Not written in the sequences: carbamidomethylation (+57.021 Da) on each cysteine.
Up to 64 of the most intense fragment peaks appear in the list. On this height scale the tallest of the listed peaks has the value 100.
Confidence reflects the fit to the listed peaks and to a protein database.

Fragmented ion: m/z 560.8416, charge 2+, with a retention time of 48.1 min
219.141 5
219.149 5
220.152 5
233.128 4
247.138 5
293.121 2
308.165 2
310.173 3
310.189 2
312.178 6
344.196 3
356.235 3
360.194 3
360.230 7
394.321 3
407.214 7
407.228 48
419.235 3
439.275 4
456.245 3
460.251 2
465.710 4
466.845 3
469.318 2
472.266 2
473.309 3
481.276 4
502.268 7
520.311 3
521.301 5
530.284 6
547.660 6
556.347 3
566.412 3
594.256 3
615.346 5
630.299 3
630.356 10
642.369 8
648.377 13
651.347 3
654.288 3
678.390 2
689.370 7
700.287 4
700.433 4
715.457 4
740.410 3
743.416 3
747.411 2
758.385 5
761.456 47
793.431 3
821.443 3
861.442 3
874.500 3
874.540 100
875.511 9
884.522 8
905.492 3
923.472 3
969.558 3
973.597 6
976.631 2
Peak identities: 310.173 (y2 +YK), 407.228 (y3 +P), 520.311 (y4 +I), 648.377 (y5 +Q), 761.456 (y6 +L), 874.540 (y7 +L), 973.597 (y8 +V), 360.230 (b3 +FVL), 473.309 (b4 +L), 219.149 (a2), 502.268 (int(QIPY))
Rank 1: FVLLQIPYK [very strong, 99%]
PTMs: none; Elemental formula: C57H89N11O12; Calculated mass: 1119.6692 Da; Precursor mass error: -0.5 ppm; Share of listed intensity explained: 53%; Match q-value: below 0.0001; Taxon: Caulobacter vibrioides

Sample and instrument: The sample derives from Caulobacter vibrioides NA1000. Sample conditions: strain: NA1000; medium: PYE. Protease used: trypsin. Tandem mass spectra were obtained on timsTOF Pro.